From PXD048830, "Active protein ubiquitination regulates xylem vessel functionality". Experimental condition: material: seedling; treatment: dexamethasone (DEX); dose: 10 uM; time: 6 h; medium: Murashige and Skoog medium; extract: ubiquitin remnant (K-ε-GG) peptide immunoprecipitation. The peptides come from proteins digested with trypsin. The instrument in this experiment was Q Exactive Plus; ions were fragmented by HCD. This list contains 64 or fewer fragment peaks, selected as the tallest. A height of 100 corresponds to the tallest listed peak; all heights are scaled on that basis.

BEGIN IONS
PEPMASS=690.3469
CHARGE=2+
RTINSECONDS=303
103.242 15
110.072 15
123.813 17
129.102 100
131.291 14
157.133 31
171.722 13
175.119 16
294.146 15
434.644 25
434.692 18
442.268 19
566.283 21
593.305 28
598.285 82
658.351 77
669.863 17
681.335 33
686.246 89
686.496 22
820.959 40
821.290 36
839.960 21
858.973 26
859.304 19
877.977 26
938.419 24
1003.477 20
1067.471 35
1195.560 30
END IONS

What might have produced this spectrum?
{"AIKEESEGK(+114.04)M(+15.99)K": "99%"}

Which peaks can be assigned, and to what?
294.15 -> y2, 593.31 -> y4, 938.42 -> y7, 1067.47 -> y8, 1195.56 -> y9, 598.29 -> y9++, 442.27 -> b4, 658.35 -> b6, 129.10 -> y1-H2O, 566.28 -> y9-CH4SO++, 157.13 -> a2, 681.34 -> p-H2O++

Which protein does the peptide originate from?
Glyceraldehyde-3-phosphate dehydrogenase GAPC2, cytosolic (GAPC2, Q9FX54), residues 265 to 275; the same sequence is also encoded elsewhere (other genes: 1).

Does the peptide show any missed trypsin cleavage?
It contains 1, located after K3.